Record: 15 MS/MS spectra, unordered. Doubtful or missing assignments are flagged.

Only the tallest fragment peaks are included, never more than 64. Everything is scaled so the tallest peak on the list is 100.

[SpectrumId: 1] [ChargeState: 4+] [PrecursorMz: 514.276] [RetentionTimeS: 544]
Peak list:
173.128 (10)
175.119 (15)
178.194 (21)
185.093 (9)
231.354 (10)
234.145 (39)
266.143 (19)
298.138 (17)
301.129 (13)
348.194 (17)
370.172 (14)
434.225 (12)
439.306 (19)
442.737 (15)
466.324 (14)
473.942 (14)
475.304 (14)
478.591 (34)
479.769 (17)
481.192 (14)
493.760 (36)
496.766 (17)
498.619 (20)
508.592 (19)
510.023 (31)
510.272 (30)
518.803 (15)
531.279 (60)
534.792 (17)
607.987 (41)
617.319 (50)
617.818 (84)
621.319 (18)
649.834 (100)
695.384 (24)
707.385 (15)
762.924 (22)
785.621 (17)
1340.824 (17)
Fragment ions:
234.15 → y2+ +SK
434.23 → y4+ +AE
531.28 → y5+ +P
266.14 → y5++
442.74 → y9++
534.79 → y11++ +PS
695.38 → b6+
348.19 → b6++
493.76 → b8++ +PH(cam)
621.32 → b11++ +PSA
649.83 → b12++ +G
175.12 → b3-H2O++
510.02 → parent-NH3++++
185.09 → internal PS
298.14 → internal PEA
510.27 → parent-NH3++++ iso1
Possible sequences:
  LRPEAQPH(cam)PSAGPKPAESK: about even

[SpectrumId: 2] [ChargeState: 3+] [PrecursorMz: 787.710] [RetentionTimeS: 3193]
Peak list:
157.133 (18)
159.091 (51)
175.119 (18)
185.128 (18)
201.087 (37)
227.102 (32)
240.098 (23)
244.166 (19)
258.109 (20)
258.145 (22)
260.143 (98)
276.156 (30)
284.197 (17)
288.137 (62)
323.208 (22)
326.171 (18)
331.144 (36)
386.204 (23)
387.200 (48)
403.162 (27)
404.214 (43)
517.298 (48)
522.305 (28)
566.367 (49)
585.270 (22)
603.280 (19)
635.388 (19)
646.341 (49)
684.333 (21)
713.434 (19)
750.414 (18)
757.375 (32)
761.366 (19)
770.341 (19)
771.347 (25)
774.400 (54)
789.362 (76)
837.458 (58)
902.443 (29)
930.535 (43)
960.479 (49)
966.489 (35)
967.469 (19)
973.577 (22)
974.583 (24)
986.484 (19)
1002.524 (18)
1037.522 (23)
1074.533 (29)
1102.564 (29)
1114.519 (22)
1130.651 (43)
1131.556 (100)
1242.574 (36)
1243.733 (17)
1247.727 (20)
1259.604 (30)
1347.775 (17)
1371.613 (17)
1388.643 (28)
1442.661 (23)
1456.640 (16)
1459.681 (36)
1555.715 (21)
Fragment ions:
276.16 → y2+ +EK
404.21 → y3+ +Q
517.30 → y4+ +I
646.34 → y5+ +E
774.40 → y6+ +Q
960.48 → y7+ +W
1259.60 → y10+ +QGN
1388.64 → y11+ +E
1459.68 → y12+ +A
288.14 → b2+ +C(pam)I
603.28 → b5+ +VSE
789.36 → b6+ +W
902.44 → b7+ +I
258.15 → y2-H2O+
386.20 → y3-H2O+
757.38 → y6-NH3+
1114.52 → y9-NH3+
1242.57 → y10-NH3+
1371.61 → y11-NH3+
1442.66 → y12-NH3+
585.27 → b5-H2O+
771.35 → b6-H2O+
260.14 → a2+
761.37 → a6+
157.13 → internal IA-CO
185.13 → internal IA
201.09 → internal AE
240.10 → internal EQ-H2O
258.11 → internal EQ
403.16 → internal SEW
159.09 → imm(W)
Possible sequences:
  C(pam)IVSEWIAEQGNWQEIQEK: more likely than not

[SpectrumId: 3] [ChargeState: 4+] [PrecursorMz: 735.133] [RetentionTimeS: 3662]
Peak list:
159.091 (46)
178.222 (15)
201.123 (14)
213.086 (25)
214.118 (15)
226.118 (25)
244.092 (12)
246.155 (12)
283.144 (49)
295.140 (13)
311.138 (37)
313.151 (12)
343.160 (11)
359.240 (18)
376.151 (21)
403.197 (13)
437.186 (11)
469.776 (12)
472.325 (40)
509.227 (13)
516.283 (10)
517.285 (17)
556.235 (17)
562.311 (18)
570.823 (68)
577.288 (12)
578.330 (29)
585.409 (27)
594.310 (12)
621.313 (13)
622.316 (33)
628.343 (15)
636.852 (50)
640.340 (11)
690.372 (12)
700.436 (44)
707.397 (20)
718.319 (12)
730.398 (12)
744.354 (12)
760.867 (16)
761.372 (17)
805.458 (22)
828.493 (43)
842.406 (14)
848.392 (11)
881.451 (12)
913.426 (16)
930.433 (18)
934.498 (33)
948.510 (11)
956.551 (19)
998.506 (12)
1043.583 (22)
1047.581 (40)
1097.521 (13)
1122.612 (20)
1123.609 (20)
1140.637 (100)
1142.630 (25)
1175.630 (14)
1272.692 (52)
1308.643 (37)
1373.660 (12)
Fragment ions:
246.16 → y2+ +AR
359.24 → y3+ +L
472.33 → y4+ +L
585.41 → y5+ +I
700.44 → y6+ +D
828.49 → y7+ +Q
956.55 → y8+ +Q
1043.58 → y9+ +S
1140.64 → y10+ +P
570.82 → y10++
311.14 → b2+ +YF
1308.64 → b11+
760.87 → b13++ +PD
842.41 → b14++ +Y
469.78 → y8-H2O++
1123.61 → y10-NH3+
562.31 → y10-NH3++
283.14 → a2+
213.09 → internal PD
244.09 → internal QD
295.14 → internal PSQ-H2O
313.15 → internal PSQ
343.16 → internal LDN
376.15 → internal PDY
556.24 → internal PSQQD
761.37 → b13++ iso1
Possible sequences:
  YFLDNLDKLGEPDYIPSQQDILLAR at M+1: almost certain
Chemical formula: C134H206N32O42 | Calculated mass: 2935.4967 Da

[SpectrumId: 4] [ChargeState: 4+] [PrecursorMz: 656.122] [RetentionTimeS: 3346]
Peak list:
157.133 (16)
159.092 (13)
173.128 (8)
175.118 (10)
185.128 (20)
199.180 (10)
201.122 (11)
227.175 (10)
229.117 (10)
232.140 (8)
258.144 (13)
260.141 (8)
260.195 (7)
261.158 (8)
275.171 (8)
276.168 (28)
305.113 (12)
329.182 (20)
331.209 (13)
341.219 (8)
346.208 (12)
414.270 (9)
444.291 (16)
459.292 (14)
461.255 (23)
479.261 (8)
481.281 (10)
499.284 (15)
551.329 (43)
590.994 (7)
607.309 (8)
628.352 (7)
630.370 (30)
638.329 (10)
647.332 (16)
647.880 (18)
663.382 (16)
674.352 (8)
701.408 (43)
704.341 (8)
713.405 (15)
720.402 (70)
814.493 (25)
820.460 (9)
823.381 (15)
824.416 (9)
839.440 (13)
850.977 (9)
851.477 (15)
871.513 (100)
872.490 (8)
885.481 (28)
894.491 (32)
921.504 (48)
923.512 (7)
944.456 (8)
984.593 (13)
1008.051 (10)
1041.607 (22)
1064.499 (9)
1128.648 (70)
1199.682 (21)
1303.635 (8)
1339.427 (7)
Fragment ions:
275.17 → y2+ +QK
346.21 → y3+ +A
459.29 → y4+ +L
663.38 → y6+ +GF
227.18 → b2+ +LL
479.26 → b4+ +DH
720.40 → b6+ +LQ
850.98 → b15++
894.49 → b16++ +S
1008.05 → b19++ +LGG
258.14 → y2-NH3+
329.18 → y3-NH3+
461.26 → b4-H2O+
885.48 → b16-H2O++
199.18 → a2+
851.48 → b15++ iso1
Possible sequences:
  LLDHLQLDKVHLFGASLGGFLAQK at M+1: highly likely
Chemical formula: C122H194N32O32 | Calculated mass: 2619.4537 Da

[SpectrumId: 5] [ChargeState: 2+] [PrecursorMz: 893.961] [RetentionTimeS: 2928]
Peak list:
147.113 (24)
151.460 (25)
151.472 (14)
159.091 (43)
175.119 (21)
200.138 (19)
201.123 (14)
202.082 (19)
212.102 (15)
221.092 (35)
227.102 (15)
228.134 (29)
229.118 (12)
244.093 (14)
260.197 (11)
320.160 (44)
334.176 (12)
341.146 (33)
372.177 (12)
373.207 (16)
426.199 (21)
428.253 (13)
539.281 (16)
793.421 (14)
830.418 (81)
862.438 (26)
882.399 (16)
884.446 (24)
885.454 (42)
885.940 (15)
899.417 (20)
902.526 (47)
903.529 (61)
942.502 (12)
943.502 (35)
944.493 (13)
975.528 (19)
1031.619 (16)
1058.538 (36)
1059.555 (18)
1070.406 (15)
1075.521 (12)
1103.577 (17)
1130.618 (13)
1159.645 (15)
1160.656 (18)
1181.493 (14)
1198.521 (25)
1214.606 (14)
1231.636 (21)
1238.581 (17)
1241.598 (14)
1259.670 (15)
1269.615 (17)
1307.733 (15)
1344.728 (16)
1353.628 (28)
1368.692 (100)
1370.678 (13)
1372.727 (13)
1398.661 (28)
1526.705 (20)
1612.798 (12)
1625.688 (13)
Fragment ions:
175.12 → y1+ +R
830.42 → y7+
943.50 → y8+ +L
1058.54 → y9+ +D
1368.69 → y12+ +PNV
221.09 → b2+ +GY
320.16 → b3+ +V
1612.80 → b15+
885.45 → parent-NH3++
426.20 → internal PNVD
539.28 → internal PNVDL
Possible sequences:
  GYVVPNVDLPPLC(pam)SSR: less likely

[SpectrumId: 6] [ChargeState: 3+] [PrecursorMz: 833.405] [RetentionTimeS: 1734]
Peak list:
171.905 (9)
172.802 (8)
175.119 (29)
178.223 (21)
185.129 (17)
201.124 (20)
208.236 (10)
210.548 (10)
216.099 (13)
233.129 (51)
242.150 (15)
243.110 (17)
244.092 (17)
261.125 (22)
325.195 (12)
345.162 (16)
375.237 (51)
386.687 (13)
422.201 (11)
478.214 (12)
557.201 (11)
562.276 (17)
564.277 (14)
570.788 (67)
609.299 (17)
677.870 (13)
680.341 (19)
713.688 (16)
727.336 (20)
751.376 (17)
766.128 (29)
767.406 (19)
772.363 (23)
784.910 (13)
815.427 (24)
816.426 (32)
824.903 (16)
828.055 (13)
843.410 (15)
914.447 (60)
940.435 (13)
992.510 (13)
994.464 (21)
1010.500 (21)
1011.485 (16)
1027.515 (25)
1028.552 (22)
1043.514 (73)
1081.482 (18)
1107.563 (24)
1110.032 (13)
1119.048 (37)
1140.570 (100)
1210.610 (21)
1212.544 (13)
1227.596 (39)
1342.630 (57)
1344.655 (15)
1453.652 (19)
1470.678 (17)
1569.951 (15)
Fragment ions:
1043.51 → y8+
1140.57 → y9+ +P
570.79 → y9++
1227.60 → y10+ +S
1342.63 → y11+ +D
1470.68 → y12+ +Q
1119.05 → y20++
261.13 → b2+ +YP
772.36 → b7+
843.41 → b8+ +A
914.45 → b9+ +A
1027.52 → b10+ +L
562.28 → y9-NH3++
1453.65 → y12-NH3+
727.34 → y12-NH3++
1110.03 → y20-H2O++
243.11 → b2-H2O+
1010.50 → b10-NH3+
233.13 → a2+
185.13 → internal AL
216.10 → internal SQ
242.15 → internal LQ
244.09 → internal QD
Possible sequences:
  YPPSQAQAALQDSPPEEYSYKK at M+1: highly likely
Chemical formula: C112H165N27O38 | Calculated mass: 2496.1809 Da

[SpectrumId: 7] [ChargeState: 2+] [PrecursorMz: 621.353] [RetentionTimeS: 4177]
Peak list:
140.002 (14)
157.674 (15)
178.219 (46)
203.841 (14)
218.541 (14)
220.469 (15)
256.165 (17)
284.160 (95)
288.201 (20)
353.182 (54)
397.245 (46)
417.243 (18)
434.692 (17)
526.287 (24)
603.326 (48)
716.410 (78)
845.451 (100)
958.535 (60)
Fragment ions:
288.20 → y2+ +LR
417.24 → y3+ +E
603.33 → y4+ +W
716.41 → y5+ +L
845.45 → y6+ +E
958.54 → y7+ +L
284.16 → b3+ +(fo)-AAL
397.25 → b4+ +L
526.29 → b5+ +E
256.17 → a3+
Possible sequences:
  (fo)-AALLELWELR: highly likely
Chemical formula: C58H92N14O16 | Calculated mass: 1240.6816 Da

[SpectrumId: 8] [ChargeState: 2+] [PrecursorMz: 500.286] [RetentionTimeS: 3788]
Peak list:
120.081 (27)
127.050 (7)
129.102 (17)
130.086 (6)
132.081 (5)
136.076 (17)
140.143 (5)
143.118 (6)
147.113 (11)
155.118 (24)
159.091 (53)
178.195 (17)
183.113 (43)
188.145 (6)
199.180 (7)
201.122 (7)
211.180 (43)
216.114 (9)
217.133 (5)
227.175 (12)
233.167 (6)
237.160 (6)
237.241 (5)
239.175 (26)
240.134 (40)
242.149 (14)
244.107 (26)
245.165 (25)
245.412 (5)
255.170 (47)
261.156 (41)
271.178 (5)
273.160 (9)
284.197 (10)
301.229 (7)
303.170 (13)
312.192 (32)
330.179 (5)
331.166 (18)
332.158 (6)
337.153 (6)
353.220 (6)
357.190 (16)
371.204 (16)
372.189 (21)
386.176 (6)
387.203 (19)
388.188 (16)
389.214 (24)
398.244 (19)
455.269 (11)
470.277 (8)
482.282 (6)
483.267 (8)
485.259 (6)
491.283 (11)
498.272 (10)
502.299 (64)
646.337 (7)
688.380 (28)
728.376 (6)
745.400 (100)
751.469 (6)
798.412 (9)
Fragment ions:
147.11 → y1+ +K
261.16 → y2+ +N
389.21 → y3+ +Q
502.30 → y4+ +I
688.38 → y5+ +W
745.40 → y6+ +G
255.17 → b2+ +(fo)-LL
312.19 → b3+ +G
498.27 → b4+ +W
129.10 → y1-H2O+
130.09 → y1-NH3+
371.20 → y3-H2O+
372.19 → y3-NH3+
728.38 → y6-NH3+
237.16 → b2-H2O+
227.18 → a2+
284.20 → a3+
470.28 → a4+
491.28 → parent-H2O++
216.11 → internal GW-CO
242.15 → internal IQ
244.11 → internal GW
357.19 → internal LGW
159.09 → imm(W)
Possible sequences:
  (fo)-LLGWIQNK: highly likely
Chemical formula: C47H74N12O12 | Calculated mass: 998.5549 Da

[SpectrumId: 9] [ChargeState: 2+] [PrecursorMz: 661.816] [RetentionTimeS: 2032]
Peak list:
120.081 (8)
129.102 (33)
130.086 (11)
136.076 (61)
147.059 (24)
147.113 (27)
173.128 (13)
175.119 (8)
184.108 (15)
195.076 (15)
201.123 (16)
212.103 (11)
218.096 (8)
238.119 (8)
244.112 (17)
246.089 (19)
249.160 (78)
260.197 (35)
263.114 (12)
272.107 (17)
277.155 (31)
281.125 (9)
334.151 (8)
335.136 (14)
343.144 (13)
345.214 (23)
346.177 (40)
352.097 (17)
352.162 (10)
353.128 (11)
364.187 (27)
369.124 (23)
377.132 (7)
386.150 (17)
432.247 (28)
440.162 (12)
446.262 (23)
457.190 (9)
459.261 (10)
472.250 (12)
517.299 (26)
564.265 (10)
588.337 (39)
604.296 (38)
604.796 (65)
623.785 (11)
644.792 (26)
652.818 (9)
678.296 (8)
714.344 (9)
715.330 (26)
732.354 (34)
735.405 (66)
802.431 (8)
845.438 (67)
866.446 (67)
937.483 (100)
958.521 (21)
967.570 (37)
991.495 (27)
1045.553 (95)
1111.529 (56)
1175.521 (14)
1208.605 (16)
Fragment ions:
147.11 → y1+ +K
260.20 → y2+ +I
446.26 → y4+ +GE
517.30 → y5+ +A
588.34 → y6+ +A
735.41 → y7+ +F
866.45 → y8+ +M
937.48 → y9+ +A
1111.53 → y10+ +C(pam)
604.80 → y11++ +P
212.10 → b2+ +NP
386.15 → b3+ +C(pam)
457.19 → b4+ +A
129.10 → y1-H2O+
130.09 → y1-NH3+
195.08 → b2-NH3+
369.12 → b3-NH3+
440.16 → b4-NH3+
184.11 → a2+
652.82 → parent-H2O++
343.14 → internal PC(pam)A
377.13 → internal C(pam)AM
120.08 → imm(F)
Possible sequences:
  NPC(pam)AMFAAGEIK: highly likely
Chemical formula: C57H91N15O17S2 | Calculated mass: 1321.6159 Da

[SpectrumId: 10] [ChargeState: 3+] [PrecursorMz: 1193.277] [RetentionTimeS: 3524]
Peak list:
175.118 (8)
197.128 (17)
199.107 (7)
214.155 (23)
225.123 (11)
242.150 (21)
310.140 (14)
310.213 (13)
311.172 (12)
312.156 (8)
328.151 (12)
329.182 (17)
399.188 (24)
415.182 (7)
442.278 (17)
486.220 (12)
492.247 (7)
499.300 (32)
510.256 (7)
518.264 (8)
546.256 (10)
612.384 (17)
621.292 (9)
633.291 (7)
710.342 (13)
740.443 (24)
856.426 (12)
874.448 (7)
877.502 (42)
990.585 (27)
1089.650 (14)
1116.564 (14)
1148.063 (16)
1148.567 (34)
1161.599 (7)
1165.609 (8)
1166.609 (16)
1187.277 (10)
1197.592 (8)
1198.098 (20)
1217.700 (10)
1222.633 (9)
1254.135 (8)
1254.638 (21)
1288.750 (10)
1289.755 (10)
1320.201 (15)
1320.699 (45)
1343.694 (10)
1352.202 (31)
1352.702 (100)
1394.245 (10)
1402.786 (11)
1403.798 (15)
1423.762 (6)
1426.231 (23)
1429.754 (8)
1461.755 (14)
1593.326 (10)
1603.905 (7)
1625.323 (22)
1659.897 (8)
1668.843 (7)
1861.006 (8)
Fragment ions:
175.12 → y1+ +R
442.28 → y4+ +PGL
499.30 → y5+ +G
612.38 → y6+ +L
740.44 → y7+ +Q
877.50 → y8+ +H
990.59 → y9+ +I
1089.65 → y10+ +V
1217.70 → y11+ +Q
1288.75 → y12+ +A
1403.80 → y13+ +N(deam)
1603.91 → y15+ +SL
1148.57 → y22++
1198.10 → y23++ +V
1254.64 → y24++ +L
1352.70 → y26++ +PV
1426.23 → y27++ +F
1461.76 → y28++ +A
1625.32 → y31++ +PTE
1668.84 → y32++ +S
242.15 → b2+ +QL
329.18 → b3+ +S
1116.56 → y22-CH4SO++
1222.63 → y24-CH4SO++
1320.70 → y26-CH4SO++
1343.69 → y26-H2O++
1429.75 → y28-CH4SO++
1593.33 → y31-CH4SO++
225.12 → b2-NH3+
311.17 → b3-H2O+
312.16 → b3-NH3+
510.26 → b5-NH3+
710.34 → b7-NH3+
856.43 → b8-H2O+
1165.61 → b11-H2O+
1166.61 → b11-NH3+
214.16 → a2+
1187.28 → parent-H2O+++
197.13 → internal PV
199.11 → internal PT
310.14 → internal PTE-H2O
310.21 → internal PVL
328.15 → internal PTE
399.19 → internal PTEA
415.18 → internal SPTE
546.26 → internal PTEAF
1289.76 → y12+ iso1
Possible sequences:
  QLSPTEAFPVLVGDM(ox)DNSGSLN(deam)AQVIHQLGPGLR: about even
  QLSPTEAFPVLVGDM(ox)DN(deam)SGSLNAQVIHQLGPGLR: less likely
  QLSPTEAFPVLVGDM(ox)DNSGSLNAQVIHQLGPGLR at M+1: less likely

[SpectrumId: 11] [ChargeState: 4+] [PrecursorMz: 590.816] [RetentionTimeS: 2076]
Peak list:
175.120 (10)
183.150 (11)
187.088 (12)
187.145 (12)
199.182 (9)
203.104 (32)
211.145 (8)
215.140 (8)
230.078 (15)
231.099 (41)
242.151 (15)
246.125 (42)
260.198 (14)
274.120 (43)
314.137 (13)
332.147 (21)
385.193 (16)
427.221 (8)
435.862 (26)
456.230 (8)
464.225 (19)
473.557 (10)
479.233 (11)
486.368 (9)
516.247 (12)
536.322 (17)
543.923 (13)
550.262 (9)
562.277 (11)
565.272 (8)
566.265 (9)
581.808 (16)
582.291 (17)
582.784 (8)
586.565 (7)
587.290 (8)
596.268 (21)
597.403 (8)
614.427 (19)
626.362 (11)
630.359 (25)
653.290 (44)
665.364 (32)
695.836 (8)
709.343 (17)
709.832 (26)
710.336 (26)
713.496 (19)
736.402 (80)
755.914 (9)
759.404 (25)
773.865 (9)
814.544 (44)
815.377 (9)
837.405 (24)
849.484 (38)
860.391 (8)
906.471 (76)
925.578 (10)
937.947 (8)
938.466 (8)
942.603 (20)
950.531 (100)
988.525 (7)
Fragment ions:
260.20 → y2+ +IK
187.15 → y3++ +L
486.37 → y4+ +L
614.43 → y5+ +Q
713.50 → y6+ +V
814.54 → y7+ +T
942.60 → y8+ +Q
385.19 → b3+ +(carb)-MPL
456.23 → b4+ +A
860.39 → b8+
596.27 → b11++ +HGH
653.29 → b12++ +N
435.86 → b12+++
709.83 → b13++ +L
473.56 → b13+++
773.87 → b14++ +Q
516.25 → b14+++
937.95 → b17++ +TVQ
597.40 → y5-NH3+
925.58 → y8-NH3+
815.38 → b15-H2O++
586.57 → parent-NH3++++
332.15 → internal HGH
710.34 → b13++ iso1
Possible sequences:
  (carb)-MPLATSTDHGHNLQTVQLLIK: more likely than not

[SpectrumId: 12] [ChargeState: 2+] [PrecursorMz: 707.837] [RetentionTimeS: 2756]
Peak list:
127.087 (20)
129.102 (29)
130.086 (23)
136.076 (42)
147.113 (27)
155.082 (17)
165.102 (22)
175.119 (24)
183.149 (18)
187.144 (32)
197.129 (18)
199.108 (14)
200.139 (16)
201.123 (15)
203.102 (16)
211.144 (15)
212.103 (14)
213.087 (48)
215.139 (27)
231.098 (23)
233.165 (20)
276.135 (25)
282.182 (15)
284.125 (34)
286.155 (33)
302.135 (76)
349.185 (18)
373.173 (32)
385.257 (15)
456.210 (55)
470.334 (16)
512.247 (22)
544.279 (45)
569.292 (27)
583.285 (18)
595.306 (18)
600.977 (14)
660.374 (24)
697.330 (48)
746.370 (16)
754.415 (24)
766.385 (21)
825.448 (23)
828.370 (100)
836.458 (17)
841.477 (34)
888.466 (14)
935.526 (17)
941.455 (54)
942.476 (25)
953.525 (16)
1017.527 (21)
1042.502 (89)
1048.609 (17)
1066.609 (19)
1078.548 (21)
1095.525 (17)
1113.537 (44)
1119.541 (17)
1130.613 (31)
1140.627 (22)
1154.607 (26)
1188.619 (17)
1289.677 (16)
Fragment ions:
175.12 → y1+ +R
349.19 → y3+ +SS
512.25 → y4+ +Y
583.29 → y5+ +A
697.33 → y6+ +N
828.37 → y7+ +M
941.46 → y8+ +L
1042.50 → y9+ +T
1113.54 → y10+ +A
231.10 → b2+ +(fo)-TT
302.14 → b3+ +A
373.17 → b4+ +A
1095.53 → y10-H2O+
213.09 → b2-H2O+
284.13 → b3-H2O+
456.21 → b5-H2O+
569.29 → b6-H2O+
203.10 → a2+
187.14 → internal TL-CO
197.13 → internal TL-H2O
215.14 → internal TL
136.08 → imm(Y)
Possible sequences:
  (fo)-TTAATLMNAYSSR: highly likely
Chemical formula: C58H95N17O22S | Calculated mass: 1413.6558 Da

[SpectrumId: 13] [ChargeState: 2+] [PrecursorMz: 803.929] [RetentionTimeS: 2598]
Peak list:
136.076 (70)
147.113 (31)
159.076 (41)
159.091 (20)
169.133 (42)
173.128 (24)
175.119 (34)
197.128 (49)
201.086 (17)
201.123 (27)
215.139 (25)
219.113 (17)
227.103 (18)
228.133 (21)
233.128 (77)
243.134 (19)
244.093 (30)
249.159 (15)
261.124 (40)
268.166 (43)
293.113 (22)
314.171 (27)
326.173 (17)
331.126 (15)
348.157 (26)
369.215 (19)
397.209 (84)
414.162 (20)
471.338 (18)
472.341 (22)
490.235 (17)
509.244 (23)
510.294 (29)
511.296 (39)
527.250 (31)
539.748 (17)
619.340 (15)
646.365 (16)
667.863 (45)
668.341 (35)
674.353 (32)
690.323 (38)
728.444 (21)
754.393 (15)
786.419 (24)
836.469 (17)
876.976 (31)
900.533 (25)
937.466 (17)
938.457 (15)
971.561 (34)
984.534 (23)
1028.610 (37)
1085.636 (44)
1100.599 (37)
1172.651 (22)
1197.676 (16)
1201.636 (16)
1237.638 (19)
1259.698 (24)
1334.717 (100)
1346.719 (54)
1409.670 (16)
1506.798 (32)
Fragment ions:
147.11 → y1+ +K
1028.61 → y10+
1085.64 → y11+ +G
1172.65 → y12+ +S
1259.70 → y13+ +S
1346.72 → y14+ +S
261.12 → b2+ +PY
348.16 → b3+ +S
233.13 → a2+
136.08 → imm(Y)
Possible sequences:
  PYSSSGPSPFALAVVK: highly likely
Chemical formula: C75H115N17O22 | Calculated mass: 1605.8403 Da

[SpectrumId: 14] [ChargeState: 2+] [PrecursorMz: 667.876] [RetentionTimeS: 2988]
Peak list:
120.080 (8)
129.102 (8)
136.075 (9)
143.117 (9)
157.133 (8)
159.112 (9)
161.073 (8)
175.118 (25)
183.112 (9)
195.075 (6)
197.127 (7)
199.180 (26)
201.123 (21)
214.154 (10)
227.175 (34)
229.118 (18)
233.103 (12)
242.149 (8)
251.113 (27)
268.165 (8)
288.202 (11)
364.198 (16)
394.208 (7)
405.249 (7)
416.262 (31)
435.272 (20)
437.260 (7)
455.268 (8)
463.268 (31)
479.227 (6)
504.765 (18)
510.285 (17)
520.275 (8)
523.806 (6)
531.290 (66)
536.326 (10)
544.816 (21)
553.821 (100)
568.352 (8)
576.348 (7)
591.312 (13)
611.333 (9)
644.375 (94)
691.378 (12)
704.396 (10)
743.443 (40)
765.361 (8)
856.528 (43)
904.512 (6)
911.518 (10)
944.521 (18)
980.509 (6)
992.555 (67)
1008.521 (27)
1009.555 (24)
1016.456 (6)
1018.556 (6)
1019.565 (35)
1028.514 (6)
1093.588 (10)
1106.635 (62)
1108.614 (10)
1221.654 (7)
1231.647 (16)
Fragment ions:
175.12 → y1+ +R
288.20 → y2+ +L
416.26 → y3+ +Q
531.29 → y4+ +D
644.38 → y5+ +L
743.44 → y6+ +V
856.53 → y7+ +L
1106.64 → y9+ +PH(ox)
553.82 → y9++
1221.65 → y10+ +D
611.33 → y10++
229.12 → b2+ +LD
479.23 → b4+ +PH(ox)
691.38 → b6+ +LV
992.56 → y8-NH3+
544.82 → y9-H2O++
201.12 → a2+
214.15 → internal QL-CO
242.15 → internal QL
251.11 → internal PH(ox)
364.20 → internal PH(ox)L
463.27 → internal PH(ox)LV
576.35 → internal PH(ox)LVL
Possible sequences:
  LDPH(ox)LVLDQLR: about even
  LDP(ox)HLVLDQLR: less likely

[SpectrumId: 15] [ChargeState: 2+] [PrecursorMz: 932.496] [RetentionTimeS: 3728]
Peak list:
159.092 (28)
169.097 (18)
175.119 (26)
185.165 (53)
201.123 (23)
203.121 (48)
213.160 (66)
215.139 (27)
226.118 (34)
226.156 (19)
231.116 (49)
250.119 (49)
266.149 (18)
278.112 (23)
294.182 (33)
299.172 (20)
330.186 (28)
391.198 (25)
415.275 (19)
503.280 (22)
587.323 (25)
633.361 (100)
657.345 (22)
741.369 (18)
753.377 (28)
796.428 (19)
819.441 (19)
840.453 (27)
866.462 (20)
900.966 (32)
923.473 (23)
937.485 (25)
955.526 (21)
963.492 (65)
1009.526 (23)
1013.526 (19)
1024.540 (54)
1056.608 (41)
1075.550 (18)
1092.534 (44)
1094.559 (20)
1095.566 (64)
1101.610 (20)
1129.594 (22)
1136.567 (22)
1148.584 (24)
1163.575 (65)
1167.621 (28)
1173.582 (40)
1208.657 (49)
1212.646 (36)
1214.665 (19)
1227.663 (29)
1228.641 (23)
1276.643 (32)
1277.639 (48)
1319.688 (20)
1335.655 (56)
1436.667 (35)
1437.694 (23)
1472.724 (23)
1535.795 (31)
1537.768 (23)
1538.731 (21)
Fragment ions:
294.18 → y2+ +FK
633.36 → y5+ +PLE
819.44 → y6+ +W
963.49 → y8+ +GS
1092.53 → y9+ +E
1163.58 → y10+ +A
213.16 → b2+ +LV
587.32 → b5+ +LTC(cam)
185.17 → a2+
923.47 → parent-NH3++
159.09 → imm(W)
Possible sequences:
  LVLTC(cam)LAEGSWPLEFK at M+1: almost certain
Chemical formula: C87H135N19O24S | Calculated mass: 1861.9648 Da

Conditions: The sample comes from Homo sapiens. Flag immunoprecipitation-mass spectrometry was used to find proteins that interact with CDK4, seeking deubiquitinases that control CDK4 stability. HEK-293T cells were transfected with Flag-tagged CDK4 or an empty Flag vector and the anti-Flag pull-downs were compared. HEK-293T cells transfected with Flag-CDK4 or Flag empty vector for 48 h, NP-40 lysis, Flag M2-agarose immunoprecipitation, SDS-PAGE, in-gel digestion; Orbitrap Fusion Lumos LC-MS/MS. Sample conditions: strain: HEK-293T; material: cells; genotype: Flag-CDK4 overexpression; treatment: anti-Flag immunoprecipitation; time: 48 h after transfection; extract: Flag M2-agarose pull-down, SDS-PAGE. The peptides come from proteins digested with trypsin. Which instrument and fragmentation? Orbitrap Fusion Lumos and HCD.